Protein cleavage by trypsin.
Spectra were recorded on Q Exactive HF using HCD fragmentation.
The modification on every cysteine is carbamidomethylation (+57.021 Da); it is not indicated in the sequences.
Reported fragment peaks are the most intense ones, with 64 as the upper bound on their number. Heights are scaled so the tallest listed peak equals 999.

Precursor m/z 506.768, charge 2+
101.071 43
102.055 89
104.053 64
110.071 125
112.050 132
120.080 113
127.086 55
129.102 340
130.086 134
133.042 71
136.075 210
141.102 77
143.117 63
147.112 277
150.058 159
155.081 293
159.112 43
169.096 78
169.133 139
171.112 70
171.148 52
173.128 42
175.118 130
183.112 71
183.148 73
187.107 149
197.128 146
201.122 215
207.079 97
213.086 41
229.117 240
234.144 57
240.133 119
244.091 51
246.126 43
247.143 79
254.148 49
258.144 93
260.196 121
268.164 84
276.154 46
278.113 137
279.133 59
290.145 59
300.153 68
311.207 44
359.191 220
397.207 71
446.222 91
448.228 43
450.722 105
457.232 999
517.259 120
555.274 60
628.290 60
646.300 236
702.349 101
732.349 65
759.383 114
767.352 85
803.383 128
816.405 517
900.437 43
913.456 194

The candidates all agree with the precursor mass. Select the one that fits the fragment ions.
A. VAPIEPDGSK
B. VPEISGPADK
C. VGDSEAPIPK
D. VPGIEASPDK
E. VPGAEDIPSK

D (VPGIEASPDK). For the b and y ions, the match counts are 6 for A, 5 for B, 3 for C, 11 for D and 8 for E.

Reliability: 99%
Assignments: imm(E) at 102.055, PG-CO internal at 127.086, y1-H2O at 129.102, y1-NH3 at 130.086, GI-CO internal at 143.117, y1 at 147.112, PG internal at 155.081, a2 at 169.133, GI internal at 171.112, b2 at 197.128, PD internal at 213.086, b3 at 254.148, PGI internal at 268.164, GIE internal at 300.153, y3 at 359.191, PGIE internal at 397.207, y4 at 446.222, y9-H2O++ at 448.228, y9++ at 457.232, y5 at 517.259, PGIEAS internal at 555.274, y6-H2O at 628.290, y6 at 646.300, y7 at 759.383, y8 at 816.405, y9 at 913.456